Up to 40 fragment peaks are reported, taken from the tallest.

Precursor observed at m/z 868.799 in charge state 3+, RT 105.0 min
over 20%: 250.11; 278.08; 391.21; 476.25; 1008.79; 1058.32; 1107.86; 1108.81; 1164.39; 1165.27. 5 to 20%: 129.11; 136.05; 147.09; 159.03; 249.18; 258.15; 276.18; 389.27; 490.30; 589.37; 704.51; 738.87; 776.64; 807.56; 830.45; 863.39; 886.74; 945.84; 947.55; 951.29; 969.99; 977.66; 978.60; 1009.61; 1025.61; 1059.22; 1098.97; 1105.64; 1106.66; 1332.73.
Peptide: NYIVVDEKRAVEELLESLDLEK
How sure: 0.99
Modifications: none | Theoretical neutral mass: 2603.3694 Da | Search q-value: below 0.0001 | From protein: Unconventional myosin-XVIIIa (Myo18a, Q9JMH9) | Protein's organism: Mus musculus | Order not fixed by the main ion series: N1-Y2, D6-D19
Ions assigned: 147.09 [y1]; 276.18 [y2]; 389.27 [y3]; 1008.79 [y17^2]; 1058.32 [y18^2]; 1107.86 [y19^2]; 738.87 [y19^3]; 1164.39 [y20^2]; 776.64 [y20^3]; 278.08 [b2]; 391.21 [b3]; 490.30 [b4]; 589.37 [b5]; 129.11 [y1-18]; 258.15 [y2-18]; 250.11 [a2]; 704.51 [y6 or b6]; 886.74 [y15^2 or b15^2]; 951.29 [y16^2 or b16^2]; 136.05 [immonium Y]

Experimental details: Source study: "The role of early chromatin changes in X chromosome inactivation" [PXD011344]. The sample was taken from Mus musculus. Conditions of this sample: strain: TX1072 female embryonic stem cell line or derived clone; material: embryonic stem cell nuclear extract; extract: anti-FLAG immunoprecipitation, on-bead digest. Digestion was done with trypsin. For these measurements the instrument was Orbitrap Fusion and fragmentation was done by HCD. Low-resolution MS/MS; allow 0.5 m/z on fragment masses.